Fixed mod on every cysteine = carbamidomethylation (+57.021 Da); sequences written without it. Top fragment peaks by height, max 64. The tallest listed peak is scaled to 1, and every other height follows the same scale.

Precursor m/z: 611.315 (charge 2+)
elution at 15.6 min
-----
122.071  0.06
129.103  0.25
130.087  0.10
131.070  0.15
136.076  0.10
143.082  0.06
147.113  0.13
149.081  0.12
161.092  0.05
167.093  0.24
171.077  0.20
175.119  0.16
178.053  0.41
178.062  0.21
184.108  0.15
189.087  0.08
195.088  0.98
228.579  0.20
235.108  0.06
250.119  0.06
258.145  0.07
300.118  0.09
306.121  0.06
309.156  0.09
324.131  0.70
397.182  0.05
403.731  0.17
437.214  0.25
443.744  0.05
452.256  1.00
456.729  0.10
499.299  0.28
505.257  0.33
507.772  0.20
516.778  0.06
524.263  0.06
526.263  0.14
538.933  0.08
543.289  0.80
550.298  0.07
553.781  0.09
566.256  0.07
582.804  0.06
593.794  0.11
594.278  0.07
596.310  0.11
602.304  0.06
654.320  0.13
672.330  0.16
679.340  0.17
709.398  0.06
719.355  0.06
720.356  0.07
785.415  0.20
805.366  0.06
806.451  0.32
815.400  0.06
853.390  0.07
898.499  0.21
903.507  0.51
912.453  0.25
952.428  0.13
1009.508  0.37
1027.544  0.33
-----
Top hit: GHEIIEPGNQK
Conf.: firm, 99%
Modifications: none
Formula: C52H84N16O18
Calculated mass: 1220.6149 Da
Matched intensity: 43%
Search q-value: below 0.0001
Protein's organism: Homo sapiens
Measured neutral mass: 1220.615 Da
Order not fixed by the main ion series: P7-Q10
Peaks accounted for:
195.088: b2
543.289: y5
324.131: b3
1027.544: y9
129.103: y1-18
437.214: b4
167.093: a2
898.499: y8
785.415: y7
679.340: b6
672.330: y6
526.263: y5-17
654.320: y6-18
147.113: y1
130.087: y1-17
258.145: y2-17
550.298: b5
582.804: y10(2+)
602.304: precursor-18(2+)
306.121: b3-18
815.400: b8-18
397.182: PGNQ internal
Likely co-fragmented peptide: NPPPNSDPNLR, charge 2, m/z 610.80; its peaks: y1 175.119, b3 309.156, y4 499.299, y8 912.453, y9 1009.508

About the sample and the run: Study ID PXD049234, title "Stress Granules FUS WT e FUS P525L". Origin (species): Homo sapiens. Conditions of this sample: material: stress granule immunoprecipitate; genotype: FUS wild type; treatment: anti-GFP pull-down (GFP-G3BP1); stress: sodium arsenite 0.5 mM. The enzyme used for digestion was trypsin. Fragmentation by HCD; spectra measured on Orbitrap Exploris 480.